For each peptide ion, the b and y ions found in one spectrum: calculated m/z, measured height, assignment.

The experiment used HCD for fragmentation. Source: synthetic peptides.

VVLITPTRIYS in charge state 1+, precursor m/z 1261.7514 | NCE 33
312.23: 999 <b3>;
199.14: 480 <b2>;
736.40: 470 <y6>;
880.56: 390 <b8>;
1156.71: 340 <b10>;
526.36: 270 <b5>;
425.31: 240 <b4>;
538.30: 180 <y4>;
837.45: 170 <y7>;
993.65: 140 <b9>;
623.41: 70 <b6>

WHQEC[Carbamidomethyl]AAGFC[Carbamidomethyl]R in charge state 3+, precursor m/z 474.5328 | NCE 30
539.24: 999 <y4>;
610.28: 579 <y5>;
681.31: 170 <y6>;
482.22: 160 <y3>;
812.31: 160 <b6>;
335.15: 140 <y2>;
581.25: 130 <b4>;
324.15: 110 <b2>;
741.28: 100 <b5>;
175.12: 70 <y1>;
371.14: 70 <b5++>;
452.20: 70 <b3>;
241.61: 50 <y3++>;
406.66: 50 <b6++>;
291.13: 40 <b4++>;
305.64: 30 <y5++>;
270.12: 20 <y4++>

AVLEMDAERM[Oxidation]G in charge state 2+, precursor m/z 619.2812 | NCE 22
825.32: 999 <y7>;
534.23: 969 <y9++>;
954.37: 819 <y8>;
1067.45: 699 <y9>;
694.28: 669 <y6>;
171.11: 500 <b2>;
284.20: 340 <b3>;
413.24: 330 <b4>;
579.26: 210 <y5>;
508.22: 190 <y4>;
379.18: 160 <y3>;
1015.49: 150 <b9>;
544.28: 130 <b5>;
223.07: 110 <y2>;
581.77: 110 <b10++>;
659.31: 70 <b6>;
583.76: 60 <y10++>;
413.17: 50 <y7++>;
477.69: 40 <y8++>;
730.34: 40 <b7>;
859.39: 40 <b8>

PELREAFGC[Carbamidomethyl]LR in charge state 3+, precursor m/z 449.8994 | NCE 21
625.82: 999 <y10++>;
561.30: 689 <y9++>;
505.26: 280 <y4>;
348.69: 140 <b6++>;
227.10: 120 <b2>;
652.32: 100 <y5>;
422.22: 70 <b7++>;
696.37: 70 <b6>;
326.67: 50 <y5++>;
504.76: 50 <y8++>;
313.17: 30 <b5++>;
448.23: 30 <y3>;
723.36: 30 <y6>;
175.12: 10 <y1>;
253.13: 10 <y4++>;
288.20: 10 <y2>;
852.40: 10 <y7>

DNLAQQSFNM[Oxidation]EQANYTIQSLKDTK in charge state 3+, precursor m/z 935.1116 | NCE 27
230.08: 999 <b2>;
343.16: 779 <b3>;
1067.51: 490 <y18++>;
414.20: 370 <b4>;
1131.54: 280 <y19++>;
1231.09: 230 <y21++>;
1195.57: 220 <y20++>;
248.16: 190 <y2>;
950.46: 170 <y16++>;
1023.99: 160 <y17++>;
691.40: 130 <y6>;
819.46: 110 <y7>;
363.19: 100 <y3>;
542.26: 100 <b5>;
1033.59: 100 <y9>;
491.28: 80 <y4>;
670.32: 80 <b6>;
932.54: 70 <y8>;
893.44: 60 <y15++>;
1310.70: 60 <y11>;
1381.73: 50 <y12>;
517.30: 40 <y9++>;
604.37: 40 <y5>;
655.85: 40 <y11++>;
757.35: 40 <b7>;
147.11: 30 <y1>;
598.83: 30 <y10++>;
755.40: 30 <y13++>;
819.92: 30 <y14++>;
1287.63: 30 <y22++>;
1509.79: 30 <y13>;
904.42: 20 <b8>;
1018.46: 20 <b9>;
1278.59: 20 <b22++>;
1638.83: 20 <y14>;
466.77: 10 <y8++>

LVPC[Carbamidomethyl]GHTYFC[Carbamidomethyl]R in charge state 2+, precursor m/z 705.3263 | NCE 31
599.25: 999 <y9++>;
1197.49: 270 <y9>;
940.41: 160 <y7>;
550.72: 140 <y8++>;
746.33: 90 <y5>;
1100.44: 70 <y8>;
645.28: 50 <y4>;
648.78: 40 <y10++>;
883.39: 40 <y6>;
213.16: 30 <b2>;
470.71: 30 <y7++>;
482.22: 30 <y3>;
175.12: 20 <y1>